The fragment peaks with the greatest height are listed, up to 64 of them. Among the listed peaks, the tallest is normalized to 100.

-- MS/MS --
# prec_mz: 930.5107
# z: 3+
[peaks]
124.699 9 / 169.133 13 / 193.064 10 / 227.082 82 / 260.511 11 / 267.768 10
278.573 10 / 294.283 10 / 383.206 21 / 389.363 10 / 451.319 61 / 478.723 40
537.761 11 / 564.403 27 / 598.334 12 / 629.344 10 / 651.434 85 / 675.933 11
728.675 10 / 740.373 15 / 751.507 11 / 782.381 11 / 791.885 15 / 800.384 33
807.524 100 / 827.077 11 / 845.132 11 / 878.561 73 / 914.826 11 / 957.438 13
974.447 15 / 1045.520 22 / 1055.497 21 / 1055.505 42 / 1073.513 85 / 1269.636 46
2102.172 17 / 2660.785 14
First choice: [+304.2071]-GEHGDSSVPVWSGVNVAGVSLK[+304.2071]
Estimated probability: 90%
Modified residues: a TMTpro tag on the N-terminus and a TMTpro tag on K22; Calculated monoisotopic mass: 2788.5005 Da; Precursor error: +3.5 ppm; Matched intensity: 65%; Bonds covered: 9 of 21; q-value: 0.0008; Termini: one end was not made by the enzyme; Order not shown by the fragments: G1-D5, P9-V10, W11-V16, G18-V19
Annotated peaks: 451.319 = y1+; 564.403 = y2+; 651.434 = y3+; 807.524 = y5+; 878.561 = y6+; 800.384 = b5+; 974.447 = b7+; 1073.513 = b8+; 1269.636 = b10+; 782.381 = b5-H2O+; 478.723 = b7-H2O++; 1055.505 = b8-H2O+; 1045.520 = a8+; 383.206 = PVW internal

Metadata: Organism of origin: Rattus norvegicus. Photo-proximity labeling with antibody-conjugated flavin photocatalysts was used in live primary rat neurons to biotinylate and recover proteins near the GluA1 subunit of AMPA receptors. Enriched proteins were quantified by TMT multiplexed proteomics to find interactors, leading to a calcium sensor involved in homeostatic plasticity. The sample: material: primary neurons. Digestion was done with trypsin. The experiment used Orbitrap Exploris 480 as its mass spectrometer. Multiply charged fragments may be listed at their singly charged m/z, since the data were charge-deconvoluted.